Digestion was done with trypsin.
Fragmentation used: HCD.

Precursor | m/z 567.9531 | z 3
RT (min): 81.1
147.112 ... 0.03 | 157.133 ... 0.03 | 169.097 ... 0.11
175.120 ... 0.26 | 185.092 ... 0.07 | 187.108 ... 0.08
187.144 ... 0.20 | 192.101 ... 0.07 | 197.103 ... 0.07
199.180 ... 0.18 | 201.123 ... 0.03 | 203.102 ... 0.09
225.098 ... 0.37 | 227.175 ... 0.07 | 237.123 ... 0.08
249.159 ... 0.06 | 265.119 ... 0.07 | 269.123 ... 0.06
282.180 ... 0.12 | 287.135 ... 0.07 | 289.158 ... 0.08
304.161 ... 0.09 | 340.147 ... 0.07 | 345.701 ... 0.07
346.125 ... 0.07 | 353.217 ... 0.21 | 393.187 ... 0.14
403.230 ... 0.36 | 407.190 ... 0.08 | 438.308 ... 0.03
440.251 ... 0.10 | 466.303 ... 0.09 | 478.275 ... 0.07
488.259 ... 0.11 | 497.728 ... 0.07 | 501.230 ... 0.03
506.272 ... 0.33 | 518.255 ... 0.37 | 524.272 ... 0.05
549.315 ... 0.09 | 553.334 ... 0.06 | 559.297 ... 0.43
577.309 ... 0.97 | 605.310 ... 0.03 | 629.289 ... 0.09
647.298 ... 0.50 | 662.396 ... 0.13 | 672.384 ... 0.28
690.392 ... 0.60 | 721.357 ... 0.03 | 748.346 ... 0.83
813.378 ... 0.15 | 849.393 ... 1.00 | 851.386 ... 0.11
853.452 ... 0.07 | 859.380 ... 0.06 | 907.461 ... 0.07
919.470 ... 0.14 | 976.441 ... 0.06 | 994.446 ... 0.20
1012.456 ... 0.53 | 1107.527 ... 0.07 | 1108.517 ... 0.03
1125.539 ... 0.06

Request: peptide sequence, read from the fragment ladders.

The precursor appears at m/z 567.9531 with charge 3+; its neutral mass is 1700.837 Da.

With water plus a proton (19.018) as the starting point, the y ladder from the C-terminus reads:
y1 175.120: +156.102 = R
y2 304.161: +129.041 = E
y3 403.230: +99.069 = V
y4 518.255: +115.025 = D
y5 647.298: +129.043 = E
y6 748.346: +101.048 = T
y7 849.393: +101.047 = T
y8 1012.456: +163.063 = Y
y9 1125.539: +113.083 = L/I
Taking the last y ion from MH+ leaves 576.31 = an open gap

The b-ion series, read from the N-terminus, with a start of 1.007 (one proton):
b2 225.098: +224.091 = a gap that could be H + S
b4 393.187: +168.089 = a gap that could be A + P
b5 506.272: +113.085 = L/I
b6 577.309: +71.037 = A
b7 690.392: +113.083 = L/I
b8 853.452: +163.060 = Y

What the steps support is [224.091 Da][168.089 Da]LALYTTEDVER; they leave the rest open. L = Leu or Ile.

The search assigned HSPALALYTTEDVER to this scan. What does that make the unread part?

The gap of 224.091 is HS, calculated 224.091.
The gap of 168.089 is PA, calculated 168.090.
Whole peptide: calculated 1700.837 Da, measured 1700.837.

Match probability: 0.99
Ions assigned: int(PA) (169.10), y1 (175.12), int(SP) (185.09), a2 (197.10), int(TT) (203.10), b2 (225.10), int(YT-CO) (237.12), int(YT) (265.12), int(PAL) (282.18), y2-NH3 (287.14), b6²⁺ (289.16), y2 (304.16), b7²⁺ (345.70), int(TED) (346.13), int(PALA) (353.22), b4 (393.19), y3 (403.23), int(PALAL) (466.30), a5 (478.28), b5-H2O (488.26), y8-H2O²⁺ (497.73), y4-NH3 (501.23), b5 (506.27), y4 (518.26), a6 (549.32), b6-H2O (559.30), b6 (577.31), y5-H2O (629.29), y5 (647.30), a7 (662.40), b7-H2O (672.38), b7 (690.39), y6 (748.35), y7 (849.39), b8 (853.45), y8-H2O (994.45), y8 (1012.46), y9-H2O (1107.53), y9-NH3 (1108.52), y9 (1125.54)